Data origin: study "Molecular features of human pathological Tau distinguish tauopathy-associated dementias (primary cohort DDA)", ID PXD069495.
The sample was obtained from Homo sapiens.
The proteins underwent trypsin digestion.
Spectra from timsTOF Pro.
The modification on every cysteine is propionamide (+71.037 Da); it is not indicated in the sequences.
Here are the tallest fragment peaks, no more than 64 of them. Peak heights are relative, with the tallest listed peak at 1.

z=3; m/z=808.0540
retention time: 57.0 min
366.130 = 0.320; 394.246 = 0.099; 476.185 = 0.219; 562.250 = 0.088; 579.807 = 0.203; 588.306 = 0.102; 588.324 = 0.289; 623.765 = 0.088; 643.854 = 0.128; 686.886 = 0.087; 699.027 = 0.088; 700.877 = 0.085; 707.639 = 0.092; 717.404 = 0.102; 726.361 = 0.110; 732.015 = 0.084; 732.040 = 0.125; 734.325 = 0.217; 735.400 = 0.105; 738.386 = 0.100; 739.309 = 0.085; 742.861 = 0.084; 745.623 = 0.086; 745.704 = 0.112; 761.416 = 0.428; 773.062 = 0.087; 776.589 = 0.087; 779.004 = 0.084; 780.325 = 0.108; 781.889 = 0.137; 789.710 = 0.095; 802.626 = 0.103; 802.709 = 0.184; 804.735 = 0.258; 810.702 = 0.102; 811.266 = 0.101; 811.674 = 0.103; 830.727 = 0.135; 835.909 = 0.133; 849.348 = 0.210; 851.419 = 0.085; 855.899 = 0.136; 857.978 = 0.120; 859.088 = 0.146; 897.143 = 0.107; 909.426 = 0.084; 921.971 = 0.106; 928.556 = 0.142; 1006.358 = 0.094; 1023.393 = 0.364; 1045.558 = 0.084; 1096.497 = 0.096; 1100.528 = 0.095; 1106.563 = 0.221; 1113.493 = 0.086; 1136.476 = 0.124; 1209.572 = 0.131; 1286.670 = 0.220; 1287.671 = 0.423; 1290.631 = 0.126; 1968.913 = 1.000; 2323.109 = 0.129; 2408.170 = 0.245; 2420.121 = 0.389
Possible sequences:
#1 VEVKPYVLDDQLCDECQGAR	0.90
Chemical formula: C102H164N28O36S2
Theoretical neutral mass: 2421.1304 Da
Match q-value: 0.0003
Organism: Homo sapiens
Labelled peaks:
| m/z | ion |
|---|---|
| 1023.393 | y8 |
| 1286.670 | b11 |
| 734.325 | y6 |
| 849.348 | y7 |
| 579.807 | b10^2 |
| 928.556 | b8 |
| 835.909 | b14-H2O^2 |
| 2323.109 | y19 |
| 1136.476 | y9 |
| 1006.358 | y8-NH3 |
| 623.765 | y10-H2O^2 |
| 732.015 | y18^3 |
| 909.426 | b15^2 |